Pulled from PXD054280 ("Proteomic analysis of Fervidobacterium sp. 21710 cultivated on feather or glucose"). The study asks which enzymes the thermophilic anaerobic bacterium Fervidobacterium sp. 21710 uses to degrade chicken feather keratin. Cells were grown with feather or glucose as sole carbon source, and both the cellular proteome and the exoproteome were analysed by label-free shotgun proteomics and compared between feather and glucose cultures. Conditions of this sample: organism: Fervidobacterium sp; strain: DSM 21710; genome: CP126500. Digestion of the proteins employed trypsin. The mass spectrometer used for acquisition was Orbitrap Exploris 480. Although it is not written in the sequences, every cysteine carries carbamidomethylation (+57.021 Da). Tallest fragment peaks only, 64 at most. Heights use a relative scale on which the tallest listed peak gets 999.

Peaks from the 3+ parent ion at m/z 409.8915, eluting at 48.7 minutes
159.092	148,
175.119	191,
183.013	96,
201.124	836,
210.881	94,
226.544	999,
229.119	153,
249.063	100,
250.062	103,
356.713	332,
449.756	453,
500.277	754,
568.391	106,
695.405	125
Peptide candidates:
  DITWGPNLRR: good, 90%
Chemical formula: C54H86N18O15
Mass error: +0.5 ppm
Bonds covered: 4 of 9
Precursor neutral mass: 1226.653 Da
Residues whose order the peaks leave open: D1-I2, G5-R9
Matched peaks:
159.092  imm(W)
175.119  y1
201.124  a2
229.119  b2
356.713  y6 2+
449.756  y7 2+
500.277  y8 2+
695.405  y6-NH3